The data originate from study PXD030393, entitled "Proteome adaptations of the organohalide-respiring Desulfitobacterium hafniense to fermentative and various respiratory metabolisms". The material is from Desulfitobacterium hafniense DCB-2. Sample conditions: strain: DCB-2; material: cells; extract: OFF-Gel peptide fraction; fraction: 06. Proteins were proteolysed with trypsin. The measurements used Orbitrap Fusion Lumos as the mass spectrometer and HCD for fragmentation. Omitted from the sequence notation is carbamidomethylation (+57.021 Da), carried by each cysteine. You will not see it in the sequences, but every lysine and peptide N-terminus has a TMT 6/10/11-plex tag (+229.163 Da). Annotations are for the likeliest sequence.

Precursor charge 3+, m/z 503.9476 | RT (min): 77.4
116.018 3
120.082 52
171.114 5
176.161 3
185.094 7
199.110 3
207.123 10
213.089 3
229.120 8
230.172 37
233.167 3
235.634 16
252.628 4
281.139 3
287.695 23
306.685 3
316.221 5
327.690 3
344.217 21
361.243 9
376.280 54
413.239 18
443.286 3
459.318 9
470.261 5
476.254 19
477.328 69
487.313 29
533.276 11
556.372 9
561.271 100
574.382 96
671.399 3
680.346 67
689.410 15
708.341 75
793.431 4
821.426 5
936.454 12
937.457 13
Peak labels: 120.082 (imm(F)) | 171.114 (internal-PT-CO) | 185.094 (internal-DP-CO) | 199.110 (internal-PT) | 213.089 (internal-DP) | 229.120 (internal-ID) | 230.172 (intact tag) | 287.695 (y3^2) | 316.221 (a1) | 344.217 (b1) | 376.280 (y1) | 459.318 (y2-H2O) | 476.254 (a2) | 477.328 (y2) | 533.276 (a3) | 556.372 (y3-H2O) | 561.271 (b3) | 574.382 (y3) | 671.399 (y4-H2O) | 680.346 (a4) | 689.410 (y4) | 708.341 (b4) | 793.431 (a5) | 821.426 (b5) | 936.454 (b6) | 937.457 (b6 M+1)
Assignment: NCGFIDPTK
ID confidence: 0.99
Monoisotopic mass: 1508.8063 Da; Precursor mass error: +9.7 ppm; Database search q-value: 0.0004; Taxon: Desulfitobacterium hafniense; Neutral mass: 1508.821 Da